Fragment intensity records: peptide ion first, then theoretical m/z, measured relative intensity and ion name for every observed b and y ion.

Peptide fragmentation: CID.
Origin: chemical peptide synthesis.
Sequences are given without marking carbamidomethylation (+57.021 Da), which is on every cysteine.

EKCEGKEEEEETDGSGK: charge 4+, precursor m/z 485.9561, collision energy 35
147.113/5 (y1)
174.598/23 (y4 2+)
204.134/35 (y2)
232.111/40 (y5 2+)
258.145/9 (b2)
274.113/27 (b4 2+)
282.635/297 (y6 2+)
287.797/4 (b7 3+)
291.166/48 (y3)
347.156/116 (y7 2+)
348.188/396 (y4)
366.671/6 (b6 2+)
373.826/44 (b9 3+)
411.677/64 (y8 2+)
416.840/380 (b10 3+)
418.175/31 (b3)
431.192/35 (b7 2+)
446.528/13 (y12 3+)
459.854/999 (b11 3+)
463.215/504 (y5)
465.535/58 (y13 3+)
476.199/45 (y9 2+)
493.537/59 (b12 3+)
495.713/15 (b8 2+)
508.550/25 (y14 3+)
531.879/270 (b13 3+)
540.720/9 (y10 2+)
547.218/47 (b4)
560.235/166 (b9 2+)
561.893/33 (y15 3+)
564.262/835 (y6)
579.897/19 (b15 3+)
598.904/32 (b16 3+)
604.240/24 (b5)
604.591/24 (y16 3+)
605.241/17 (y11 2+)
624.756/477 (b10 2+)
669.289/3 (y12 2+)
689.277/625 (b11 2+)
693.305/235 (y7)
732.334/3 (b6)
739.801/95 (b12 2+)
797.315/4 (b13 2+)
822.348/18 (y8)
842.336/2 (y15 2+)
869.341/1 (b15 2+)

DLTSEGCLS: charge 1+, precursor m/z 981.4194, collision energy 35
330.166/10 (b3)
379.165/17 (y3)
417.198/4 (b4)
436.186/24 (y4)
546.241/54 (b5)
565.229/74 (y5)
603.262/54 (b6)
652.261/182 (y6)
753.308/205 (y7)
763.293/339 (b7)
866.392/28 (y8)
876.377/999 (b8)

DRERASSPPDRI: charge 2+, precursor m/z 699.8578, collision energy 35
272.135/51 (b2)
288.203/380 (y2)
358.178/6 (b6 2+)
386.203/7 (y7 2+)
401.178/50 (b3)
403.230/12 (y3)
498.746/19 (b9 2+)
500.283/38 (y4)
556.260/147 (b10 2+)
557.279/44 (b4)
564.294/56 (y10 2+)
597.336/114 (y5)
628.316/53 (b5)
634.311/999 (b11 2+)
642.344/986 (y11 2+)
684.367/164 (y6)
715.348/32 (b6)
771.400/15 (y7)
802.380/38 (b7)
842.437/63 (y8)
899.433/7 (b8)
996.486/81 (b9)
998.538/93 (y9)
1111.513/271 (b10)
1127.580/10 (y10)

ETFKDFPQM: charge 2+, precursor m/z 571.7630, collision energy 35
231.098/35 (b2)
278.117/69 (y2)
311.148/7 (b5 2+)
375.170/999 (y3)
378.166/9 (b3)
383.184/2 (y6 2+)
433.208/115 (b7 2+)
456.718/45 (y7 2+)
497.237/232 (b8 2+)
506.261/23 (b4)
507.242/38 (y8 2+)
522.238/117 (y4)
621.288/45 (b5)
637.265/46 (y5)
765.360/63 (y6)
768.356/222 (b6)
865.409/49 (b7)
912.428/109 (y7)
993.468/126 (b8)
1013.476/2 (y8)

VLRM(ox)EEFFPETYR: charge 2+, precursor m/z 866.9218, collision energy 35
338.182/108 (y2)
369.261/185 (b3)
439.230/724 (y3)
461.229/31 (b7 2+)
480.235/30 (y7 2+)
516.296/10 (b4)
534.763/21 (b8 2+)
544.756/17 (y8 2+)
568.273/55 (y4)
583.289/20 (b9 2+)
609.277/39 (y9 2+)
645.339/275 (b5)
647.810/225 (b10 2+)
665.325/669 (y5)
682.795/48 (y10 2+)
698.334/45 (b11 2+)
760.846/132 (y11 2+)
774.381/508 (b6)
812.394/575 (y6)
817.388/493 (y12 2+)
921.450/107 (b7)
959.462/999 (y7)
1068.518/609 (b8)
1088.505/808 (y8)
1165.571/28 (b9)
1217.547/176 (y9)
1294.614/495 (b10)
1364.583/239 (y10)
1395.661/44 (b11)
1520.684/6 (y11)
1558.725/198 (b12)
1633.768/7 (y12)

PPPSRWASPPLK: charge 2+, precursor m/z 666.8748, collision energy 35
195.113/5 (b2)
260.197/8 (y2)
292.166/1 (b3)
357.250/55 (y3)
361.193/3 (b6 2+)
379.198/7 (b4)
396.711/11 (b7 2+)
440.227/27 (b8 2+)
454.302/208 (y4)
477.780/7 (y8 2+)
488.754/39 (b9 2+)
521.296/18 (y9 2+)
535.299/26 (b5)
537.280/53 (b10 2+)
541.334/64 (y5)
569.822/300 (y10 2+)
593.822/231 (b11 2+)
612.372/29 (y6)
618.348/999 (y11 2+)
721.378/18 (b6)
792.415/73 (b7)
798.451/21 (y7)
879.447/166 (b8)
954.552/7 (y8)
976.500/16 (b9)
1041.584/11 (y9)
1073.553/6 (b10)
1138.637/229 (y10)
1186.637/45 (b11)
1235.690/28 (y11)

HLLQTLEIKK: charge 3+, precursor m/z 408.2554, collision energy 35
138.108/7 (y2 2+)
147.113/59 (y1)
194.650/34 (y3 2+)
246.650/67 (b4 2+)
251.150/150 (b2)
259.171/18 (y4 2+)
275.208/76 (y2)
297.174/72 (b5 2+)
315.713/151 (y5 2+)
353.716/51 (b6 2+)
364.234/88 (b3)
366.237/58 (y6 2+)
388.292/276 (y3)
418.237/7 (b7 2+)
430.266/8 (y7 2+)
474.779/6 (b8 2+)
486.808/176 (y8 2+)
492.293/260 (b4)
517.334/999 (y4)
538.827/17 (b9 2+)
543.350/132 (y9 2+)
593.341/513 (b5)
630.419/205 (y5)
706.425/57 (b6)
731.466/120 (y6)
835.467/56 (b7)
859.525/7 (y7)
948.551/62 (b8)
972.609/1 (y8)